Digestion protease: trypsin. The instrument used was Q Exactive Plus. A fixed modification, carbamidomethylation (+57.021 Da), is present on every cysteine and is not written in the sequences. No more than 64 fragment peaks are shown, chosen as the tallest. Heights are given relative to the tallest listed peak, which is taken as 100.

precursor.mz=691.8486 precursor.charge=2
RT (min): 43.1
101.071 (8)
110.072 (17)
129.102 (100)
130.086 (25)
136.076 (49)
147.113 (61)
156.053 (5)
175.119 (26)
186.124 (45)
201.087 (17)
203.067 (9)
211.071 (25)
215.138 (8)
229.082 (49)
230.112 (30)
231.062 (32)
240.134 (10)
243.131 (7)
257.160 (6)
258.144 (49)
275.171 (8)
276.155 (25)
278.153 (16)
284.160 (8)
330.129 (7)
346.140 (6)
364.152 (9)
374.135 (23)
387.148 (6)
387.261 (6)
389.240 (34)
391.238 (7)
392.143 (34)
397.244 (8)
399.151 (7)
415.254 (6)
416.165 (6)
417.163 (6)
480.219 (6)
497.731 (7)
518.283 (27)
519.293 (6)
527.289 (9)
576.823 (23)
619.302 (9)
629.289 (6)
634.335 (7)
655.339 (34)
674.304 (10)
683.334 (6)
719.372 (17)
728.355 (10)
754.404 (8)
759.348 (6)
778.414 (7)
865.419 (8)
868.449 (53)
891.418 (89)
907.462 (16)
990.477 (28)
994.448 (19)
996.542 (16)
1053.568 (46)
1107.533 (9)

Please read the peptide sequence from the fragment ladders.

The precursor's neutral mass is 1381.683 Da, given m/z 691.8486 and charge 2+.

y series from the C-terminal end, starting value H2O + H+ (19.018):
y1 147.113: +128.095 = K
y2 276.155: +129.042 = E
y3 389.240: +113.085 = L/I
y4 518.283: +129.043 = E
y5 655.339: +137.056 = H
y6 754.404: +99.065 = V
y7 868.449: +114.045 = N
y8 996.542: +128.093 = K
y9 1053.568: +57.026 = G
From: last y ion; to: whole peptide (MH+); difference: 329.12 = a gap (residues unknown)

b series read N-terminus first; origin at a proton (1.007):
b2 231.062: +230.055 = tentatively D + D
b3 330.129: +99.067 = V
b4 387.148: +57.019 = G
b6 629.289: +242.141 = maybe E + L/I, or K + N; order not shown
b7 728.355: +99.066 = V
b8 865.419: +137.064 = H
b9 994.448: +129.029 = E
b10 1107.533: +113.085 = L/I
Subtracting water and the last b ion from MH+: 257.15 = maybe E + K, or R + T; order not shown

What the steps support is [230.055]VGKNVHELEK; they leave the rest open. L is written for L/I.

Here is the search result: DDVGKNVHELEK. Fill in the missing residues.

230.055 Da is DD, whose residues add up to 230.054.
Calculated mass 1381.684 Da; observed 1381.683 Da.

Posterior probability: 99%
Assignments:
imm. H: 110.07
y_1-H2O: 129.10
y_1-NH3: 130.09
y_1: 147.11
int GK: 186.12
a_2: 203.07
int EL-CO: 215.14
b_2: 231.06
int EL: 243.13
y_2-H2O: 258.14
y_2: 276.16
b_3: 330.13
b_4: 387.15
y_3: 389.24
int NVHE: 480.22
b_9++: 497.73
y_4: 518.28
y_9++: 527.29
y_10++: 576.82
b_6: 629.29
y_11++: 634.34
y_5: 655.34
parent-NH3++: 683.33
b_7: 728.36
y_6: 754.40
b_8: 865.42
y_7: 868.45
b_9: 994.45
y_8: 996.54
y_9: 1053.57
b_10: 1107.53